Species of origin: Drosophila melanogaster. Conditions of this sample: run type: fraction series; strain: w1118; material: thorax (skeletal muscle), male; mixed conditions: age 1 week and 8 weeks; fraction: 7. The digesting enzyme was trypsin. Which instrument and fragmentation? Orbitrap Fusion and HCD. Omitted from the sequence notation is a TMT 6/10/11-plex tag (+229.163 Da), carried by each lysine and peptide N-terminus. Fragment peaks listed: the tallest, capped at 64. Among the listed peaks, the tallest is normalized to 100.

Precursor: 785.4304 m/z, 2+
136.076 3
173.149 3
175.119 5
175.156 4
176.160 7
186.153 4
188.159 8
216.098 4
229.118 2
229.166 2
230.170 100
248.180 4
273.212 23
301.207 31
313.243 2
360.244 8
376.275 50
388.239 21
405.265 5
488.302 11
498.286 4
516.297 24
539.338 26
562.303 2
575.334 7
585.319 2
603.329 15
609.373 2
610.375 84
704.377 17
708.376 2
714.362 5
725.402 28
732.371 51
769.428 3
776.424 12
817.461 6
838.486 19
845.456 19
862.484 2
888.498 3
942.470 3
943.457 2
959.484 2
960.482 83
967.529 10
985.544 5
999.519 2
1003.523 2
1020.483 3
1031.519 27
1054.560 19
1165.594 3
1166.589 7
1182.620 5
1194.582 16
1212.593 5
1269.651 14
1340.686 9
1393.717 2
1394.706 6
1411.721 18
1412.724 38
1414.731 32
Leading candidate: ASQSEIDAYK
ID confidence: 0.99
Alternative assignments: n/a
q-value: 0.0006; Protein match: ATP synthase subunit d, mitochondrial (ATPsynD, Q24251); Protein's organism: Drosophila melanogaster; Order not shown by the fragments: none
Assignments: 136.076 = imm(Y); 216.098 = int(SQ); 229.118 = int(ID); 230.170 = whole tag; 273.212 = a1; 301.207 = b1; 360.244 = a2; 376.275 = y1; 388.239 = b2; 488.302 = a3; 498.286 = b3-H2O; 516.297 = b3; 539.338 = y2; 575.334 = a4; 585.319 = b4-H2O; 603.329 = b4; 610.375 = y3; 704.377 = a5; 708.376 = y4-NH3; 714.362 = b5-H2O; 725.402 = y4; 732.371 = b5; 776.424 = precursor-H2O 2+; 817.461 = a6; 838.486 = y5; 845.456 = b6; 942.470 = b7-H2O; 943.457 = b7-NH3; 960.482 = b7; 967.529 = y6; 1003.523 = a8; 1031.519 = b8; 1054.560 = y7; 1165.594 = y8-NH3; 1166.589 = a9; 1182.620 = y8; 1194.582 = b9; 1269.651 = y9